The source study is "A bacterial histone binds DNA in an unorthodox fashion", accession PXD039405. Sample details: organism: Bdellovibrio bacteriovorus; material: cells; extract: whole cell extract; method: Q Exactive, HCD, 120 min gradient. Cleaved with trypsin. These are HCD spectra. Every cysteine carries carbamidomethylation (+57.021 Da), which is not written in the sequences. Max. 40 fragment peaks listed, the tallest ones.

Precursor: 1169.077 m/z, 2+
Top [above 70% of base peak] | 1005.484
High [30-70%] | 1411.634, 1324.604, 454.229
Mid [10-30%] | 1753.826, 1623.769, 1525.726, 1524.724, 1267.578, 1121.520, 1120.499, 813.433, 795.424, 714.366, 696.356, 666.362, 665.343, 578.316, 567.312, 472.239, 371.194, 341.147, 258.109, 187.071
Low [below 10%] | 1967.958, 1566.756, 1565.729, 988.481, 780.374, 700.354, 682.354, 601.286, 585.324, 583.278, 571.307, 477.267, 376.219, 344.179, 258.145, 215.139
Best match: DAALTLEVISGFDPQDSTTTQK
Estimated probability: 99%
Modified residues: none
Theoretical neutral mass: 2336.1384 Da
Intensity explained: 87%
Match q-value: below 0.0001
Taxon: Bdellovibrio bacteriovorus
Order taken from the database: D1-A2, P14-Q15, T20-K22
Ion assignments: y3 +TQK at 376.219, y4 +T at 477.267, y5 +T at 578.316, y6 +S at 665.343, y7 +D at 780.374, y9 +PQ at 1005.484, y10 +D at 1120.499, y11 +F at 1267.578, y12 +G at 1324.604, y13 +S at 1411.634, y14 +I at 1524.724, y15 +V at 1623.769, b2 +DA at 187.071, b3 +A at 258.109, b4 +L at 371.194, b5 +T at 472.239, b6 +L at 585.324, b7 +E at 714.366, b8 +V at 813.433, y2-NH3 at 258.145, b5-H2O at 454.229, b6-H2O at 567.312, b7-H2O at 696.356, b8-H2O at 795.424, internal LT at 215.139, internal DPQ at 341.147, internal TLE at 344.179, y14 isotope at 1525.726